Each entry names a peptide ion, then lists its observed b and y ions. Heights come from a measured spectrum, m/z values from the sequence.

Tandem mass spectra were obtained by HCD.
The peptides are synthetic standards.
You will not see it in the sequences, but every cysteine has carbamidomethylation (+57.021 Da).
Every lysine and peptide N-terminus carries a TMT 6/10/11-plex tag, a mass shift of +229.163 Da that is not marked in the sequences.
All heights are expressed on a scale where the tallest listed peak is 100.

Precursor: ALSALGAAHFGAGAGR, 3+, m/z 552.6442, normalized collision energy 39
175.12,11 y(1)
232.14,2 y(2)
301.21,9 b(1)
303.18,2 y(3)
360.20,7 y(4)
386.70,37 y(8)²⁺
414.29,9 b(2)
422.21,6 y(9)²⁺
431.24,9 y(5)
457.73,2 y(10)²⁺
486.24,4 y(11)²⁺
488.26,85 y(6)
501.32,16 b(3)
511.30,17 b(9)²⁺
542.79,1 y(12)²⁺
572.36,50 b(4)
584.84,2 b(10)²⁺
613.35,5 b(11)²⁺
621.82,2 y(14)²⁺
635.33,100 y(7)
677.38,4 b(13)²⁺
685.44,17 b(5)
712.90,1 b(14)²⁺
742.47,50 b(6)
772.38,26 y(8)
813.50,43 b(7)
843.42,10 y(9)
884.54,50 b(8)
914.46,3 y(10)
971.48,8 y(11)

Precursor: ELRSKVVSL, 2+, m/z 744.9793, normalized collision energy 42
132.10,4 y(1)
219.13,11 y(2)
359.21,57 b(1)
472.30,20 b(2)
509.33,33 y(7)²⁺
536.85,51 b(5)²⁺
565.88,100 y(8)²⁺
586.38,96 b(6)²⁺
628.40,31 b(3)
635.92,45 b(7)²⁺
679.43,38 b(8)²⁺
715.43,29 b(4)
774.53,12 y(5)
861.56,23 y(6)
1017.66,9 y(7)
1130.75,21 y(8)

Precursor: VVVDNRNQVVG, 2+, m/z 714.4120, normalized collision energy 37
175.11,3 y(2)
329.24,38 b(1)
428.31,27 b(2)
456.78,7 b(6)²⁺
513.80,7 b(7)²⁺
527.38,16 b(3)
577.83,18 b(8)²⁺
627.36,12 b(9)²⁺
642.40,86 b(4)
676.90,6 b(10)²⁺
756.45,9 b(5)
786.42,100 y(7)
901.45,25 y(8)
1000.52,12 y(9)
1099.59,25 y(10)